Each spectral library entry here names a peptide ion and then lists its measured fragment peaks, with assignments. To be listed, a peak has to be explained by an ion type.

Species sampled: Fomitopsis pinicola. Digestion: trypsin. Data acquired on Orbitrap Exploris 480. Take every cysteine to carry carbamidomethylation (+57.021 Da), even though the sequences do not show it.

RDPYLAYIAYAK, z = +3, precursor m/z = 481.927
136.076 | 100% <Imm-Y>
532.254 | 62% <b4>
129.102 | 50% <y1-H2O>
452.252 | 25% <y4>
381.213 | 21% <y3>
218.151 | 20% <y2>
147.113 | 19% <y1>
645.332 | 19% <b5>
272.137 | 17% <b2>
Confidence in the match: confident

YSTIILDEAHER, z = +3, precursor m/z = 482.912
136.076 | 100% <Imm-Y>
869.407 | 35% <y7>
756.324 | 29% <y6>
187.143 | 25% <internal TI-CO>
982.486 | 15% <y8>
199.181 | 15% <internal II-CO>
175.120 | 14% <y1>
223.109 | 14% <a2>
641.300 | 12% <y5>
215.138 | 8% <internal TI>
435.209 | 8% <y7^2>
189.087 | 7% <internal ST>
491.755 | 7% <y8^2>
227.175 | 6% <internal II>
251.103 | 6% <b2>
Confidence in the match: confident